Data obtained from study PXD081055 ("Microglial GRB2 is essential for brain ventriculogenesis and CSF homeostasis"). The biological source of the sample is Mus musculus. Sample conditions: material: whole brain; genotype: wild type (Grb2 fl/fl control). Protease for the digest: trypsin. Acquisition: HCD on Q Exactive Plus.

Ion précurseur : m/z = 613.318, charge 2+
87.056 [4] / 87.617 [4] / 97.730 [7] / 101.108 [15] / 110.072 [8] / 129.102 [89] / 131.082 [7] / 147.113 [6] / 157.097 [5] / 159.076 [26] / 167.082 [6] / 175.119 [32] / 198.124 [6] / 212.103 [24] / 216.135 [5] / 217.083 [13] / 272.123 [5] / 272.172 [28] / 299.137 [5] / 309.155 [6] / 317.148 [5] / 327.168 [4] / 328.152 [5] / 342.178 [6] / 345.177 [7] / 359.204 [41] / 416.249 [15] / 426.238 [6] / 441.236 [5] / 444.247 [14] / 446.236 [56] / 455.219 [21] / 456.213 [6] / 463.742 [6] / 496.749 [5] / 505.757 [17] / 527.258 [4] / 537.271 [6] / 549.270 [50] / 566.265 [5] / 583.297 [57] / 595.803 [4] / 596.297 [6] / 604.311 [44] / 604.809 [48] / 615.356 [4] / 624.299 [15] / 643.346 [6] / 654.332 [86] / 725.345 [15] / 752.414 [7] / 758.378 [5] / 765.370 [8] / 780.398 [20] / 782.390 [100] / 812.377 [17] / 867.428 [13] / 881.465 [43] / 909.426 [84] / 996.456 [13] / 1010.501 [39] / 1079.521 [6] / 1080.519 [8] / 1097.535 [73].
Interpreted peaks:
101.11 → a1
110.07 → Imm-H
175.12 → y1
198.12 → b2-18
216.14 → b2
217.08 → internal-SE
272.12 → internal-SPS
327.17 → b3-18
328.15 → b3-17
342.18 → y3-17
345.18 → b3
359.20 → y3
416.25 → a4
426.24 → b4-18
441.24 → y8^2+
444.25 → b4
446.24 → y4
496.75 → y9-18^2+
505.76 → y9^2+
549.27 → y10^2+
566.27 → y5-17
583.30 → y5
604.31 → precursor-18^2+
604.81 → precursor-17^2+
643.35 → b6
654.33 → y6
765.37 → y7-17
780.40 → b7
782.39 → y7
867.43 → b8
881.47 → y8
1010.50 → y9
1079.52 → y10-18
1080.52 → y10-17
1097.54 → y10
Suggested sequence: KSEVQAHSPSR - 99%
Formula: C50H84N18O18
Protein: Microtubule-associated protein 2 (Map2, P20357)
Residues: 1478-1488
Organism: Mus musculus
Measured neutral mass: 1224.621 Da